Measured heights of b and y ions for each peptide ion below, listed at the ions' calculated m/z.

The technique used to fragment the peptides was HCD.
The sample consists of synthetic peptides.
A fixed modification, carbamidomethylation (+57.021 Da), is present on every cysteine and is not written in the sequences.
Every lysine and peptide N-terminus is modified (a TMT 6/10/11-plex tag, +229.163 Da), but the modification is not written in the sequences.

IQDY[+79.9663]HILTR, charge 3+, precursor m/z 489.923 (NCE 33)
175.119 200 y(1)
276.167 210 y(2)
320.200 460 y(5)++
343.254 100 b(1)
389.251 819 y(3)
441.715 999 y(6)++
471.313 60 b(2)
483.718 709 b(5)++
499.229 30 y(7)++
502.335 539 y(4)
540.260 90 b(6)++
563.258 20 y(8)++
586.340 490 b(3)
596.802 30 b(7)++
639.394 70 y(5)
647.326 10 b(8)++
829.369 130 b(4)
966.428 30 b(5)
997.450 10 y(7)

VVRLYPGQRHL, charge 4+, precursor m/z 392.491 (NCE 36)
132.102 589 y(1)
269.161 500 y(2)
292.708 799 b(3)++
329.239 310 b(1)
349.250 410 b(4)++
354.201 260 y(6)++
425.262 400 y(3)
430.781 999 b(5)++
433.601 400 b(9)+++
479.308 80 b(6)++
507.819 270 b(7)++
553.320 380 y(4)
571.848 230 b(8)++
610.342 969 y(5)
619.859 70 y(10)++
649.898 160 b(9)++
707.395 769 y(6)

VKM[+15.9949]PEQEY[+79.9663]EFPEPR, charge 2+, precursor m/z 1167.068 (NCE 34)
175.119 70 y(1)
272.172 999 y(2)
329.239 130 b(1)
401.214 20 y(3)
498.267 210 y(4)
645.336 250 y(5)
686.497 340 b(2)
774.378 30 y(6)
780.383 10 b(8)++
833.532 130 b(3)
918.438 20 b(10)++
1002.952 30 y(13)++
1017.408 70 y(7)
1031.486 20 b(12)++
1059.627 40 b(5)
1146.450 10 y(8)
1316.728 20 b(7)
1500.604 70 y(11)

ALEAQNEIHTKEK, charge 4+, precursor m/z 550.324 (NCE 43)
301.207 360 b(1)
367.566 90 y(5)+++
376.276 200 y(1)
414.291 500 b(2)
431.792 240 y(3)++
482.316 659 y(4)++
505.318 150 y(2)
543.334 999 b(3)
550.845 619 y(5)++
607.387 130 y(6)++
614.371 420 b(4)
671.908 30 y(7)++
728.930 40 y(8)++
742.430 210 b(5)
828.478 20 y(10)++
856.473 90 b(6)
862.576 20 y(3)
963.624 30 y(4)
985.515 80 b(7)
1100.683 10 y(5)

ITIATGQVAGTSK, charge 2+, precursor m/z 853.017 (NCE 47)
343.254 929 b(1)
376.276 220 y(1)
444.302 999 b(2)
463.308 200 y(2)
557.386 360 b(3)
564.355 80 y(3)
621.377 180 y(4)
628.423 320 b(4)
692.414 150 y(5)
729.471 110 b(5)
786.492 70 b(6)
791.482 60 y(6)
914.551 90 b(7)
919.541 20 y(7)
976.562 20 y(8)

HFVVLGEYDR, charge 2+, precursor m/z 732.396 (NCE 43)
175.119 999 y(1)
290.146 40 y(2)
367.229 589 b(1)
453.209 230 y(3)
514.298 440 b(2)
613.366 380 b(3)
639.273 100 y(5)
712.434 190 b(4)
752.357 130 y(6)
851.426 90 y(7)
950.494 180 y(8)
1097.563 270 y(9)
1289.673 90 b(9)

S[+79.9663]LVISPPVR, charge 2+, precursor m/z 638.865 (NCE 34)
175.119 869 y(1)
371.240 100 y(3)
397.169 559 b(1)
468.293 999 y(4)
510.253 50 b(2)
555.325 629 y(5)
609.321 470 b(3)
668.409 659 y(6)
722.405 260 b(4)
767.477 460 y(7)
809.437 140 b(5)
880.561 539 y(8)
1102.611 40 b(8)

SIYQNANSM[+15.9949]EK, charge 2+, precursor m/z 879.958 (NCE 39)
317.202 999 b(1)
376.276 639 y(1)
430.286 809 b(2)
505.318 290 y(2)
593.350 559 b(3)
652.354 30 y(3)
721.408 440 b(4)
739.386 60 y(4)
835.451 370 b(5)
853.429 40 y(5)
906.488 250 b(6)
924.466 40 y(6)
1020.531 180 b(7)
1038.509 40 y(7)
1107.563 100 b(8)
1166.567 20 y(8)

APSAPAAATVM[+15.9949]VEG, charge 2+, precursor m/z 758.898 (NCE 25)
205.082 77 y(2)
301.207 653 b(1)
304.150 231 y(3)
451.186 423 y(4)
724.419 269 b(6)
795.456 384 b(7)
866.493 999 b(8)
961.466 77 y(10)
967.541 577 b(9)
1066.609 807 b(10)
1213.645 346 b(11)